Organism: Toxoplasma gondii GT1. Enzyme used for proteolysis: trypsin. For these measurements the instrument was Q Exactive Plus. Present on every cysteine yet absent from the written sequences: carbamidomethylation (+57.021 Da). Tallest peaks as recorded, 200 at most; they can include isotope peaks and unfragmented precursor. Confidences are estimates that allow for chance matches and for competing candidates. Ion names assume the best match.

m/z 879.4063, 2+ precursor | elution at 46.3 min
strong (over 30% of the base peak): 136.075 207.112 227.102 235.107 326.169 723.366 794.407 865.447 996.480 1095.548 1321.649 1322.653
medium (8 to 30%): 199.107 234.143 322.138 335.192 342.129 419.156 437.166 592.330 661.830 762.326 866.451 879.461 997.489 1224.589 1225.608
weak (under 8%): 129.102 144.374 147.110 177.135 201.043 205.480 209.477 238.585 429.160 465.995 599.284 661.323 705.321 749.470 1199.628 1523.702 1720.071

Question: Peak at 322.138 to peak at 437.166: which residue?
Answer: For a gap of 115.028, the match is aspartate (D), with residue mass 115.027.

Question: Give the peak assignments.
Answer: 147.110 = y1, 234.143 = y2, 335.192 = y3, 592.330 = y6, 723.366 = y7, 794.407 = y8, 865.447 = y9, 996.480 = y10, 1095.548 = y11, 1224.589 = y12, 1321.649 = y13, 661.323 = y13++, 1523.702 = y15, 235.107 = b2, 322.138 = b3, 437.166 = b4, 762.326 = b7, 129.102 = y1-H2O, 419.156 = b4-H2O, 207.112 = a2, 199.107 = internal-PE-CO, 227.102 = internal-PE, 326.169 = internal-PEV, 342.129 = internal-DPE, 429.160 = internal-SDPE, 599.284 = internal-PEVMAA, 136.075 = Y immonium, 661.830 = y13++ isotope, 866.451 = y9 isotope, 997.489 = y10 isotope, 1322.653 = y13 isotope

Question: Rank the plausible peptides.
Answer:
- YASDPEVMAAMGSLTSK	high, 99%

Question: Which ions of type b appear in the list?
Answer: b2, b3, b4 and b7.